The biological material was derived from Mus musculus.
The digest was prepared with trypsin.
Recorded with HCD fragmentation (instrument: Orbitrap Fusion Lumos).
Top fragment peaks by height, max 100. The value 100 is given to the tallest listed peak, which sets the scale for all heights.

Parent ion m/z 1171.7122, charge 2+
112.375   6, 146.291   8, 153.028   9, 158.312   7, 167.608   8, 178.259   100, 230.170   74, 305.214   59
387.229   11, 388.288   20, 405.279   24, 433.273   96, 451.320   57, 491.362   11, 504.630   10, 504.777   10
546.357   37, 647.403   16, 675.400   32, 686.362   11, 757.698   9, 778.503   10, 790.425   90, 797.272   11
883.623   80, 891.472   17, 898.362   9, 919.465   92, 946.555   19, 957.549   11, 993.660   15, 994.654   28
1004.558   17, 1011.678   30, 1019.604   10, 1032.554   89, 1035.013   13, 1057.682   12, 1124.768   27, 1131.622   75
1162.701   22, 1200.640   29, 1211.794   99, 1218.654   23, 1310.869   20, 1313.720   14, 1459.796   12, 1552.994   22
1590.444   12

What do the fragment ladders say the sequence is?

The precursor at m/z 1171.7122, charge 2+, has a neutral mass of 2341.410 Da.

y ions in order from the C-terminus, measured from water plus a proton (19.018):
y1 451.320: +432.302 = K(+304.21)
y2 883.623: +432.303 = K(+304.21)
y3 1011.678: +128.055 = Q
y4 1124.768: +113.090 = L/I
y5 1211.794: +87.026 = S
y6 1310.869: +99.075 = V
y8 1552.994: +242.125 = a gap, perhaps E + L/I
From the last y ion to the intact peptide (MH+): 789.42 = a gap, left open

The b ladder begins at 1.007 (a proton) and is read from the N-terminus:
b1 433.273: +432.266 = Q with the terminal +304.21
b2 546.357: +113.084 = L/I
b3 675.400: +129.043 = E
b4 790.425: +115.025 = D
b5 919.465: +129.040 = E
b6 1032.554: +113.089 = L/I
b7 1131.622: +99.068 = V
b8 1218.654: +87.032 = S
b10 1459.796: +241.142 = a gap, perhaps L/I + Q
From the last b ion to the whole peptide (MH+, less water): 864.61 = perhaps K(+304.21) + K(+304.21)

The peptide [+304.2071]-QLEDELVSLQK[+304.2071]K[+304.2071] is the match, with a theoretical mass of 2341.404 Da. The masses do not tell L from I, so that choice is not read from the ladders.

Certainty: 99%
Assigned peaks:
- y5, 1211.794
- b1, 433.273
- b5, 919.465
- b4, 790.425
- b6, 1032.554
- y2, 883.623
- b7, 1131.622
- tag ion, 305.214
- y1, 451.320
- b2, 546.357
- b3, 675.400
- y3, 1011.678
- b8-H2O, 1200.640
- y3-NH3, 994.654
- y4, 1124.768
- a1, 405.279
- b8, 1218.654
- precursor-H2O^2, 1162.701
- y8, 1552.994
- y6, 1310.869
- b11^2, 946.555
- a5, 891.472
- a6, 1004.558
- a3, 647.403
- b9-H2O, 1313.720
- b10, 1459.796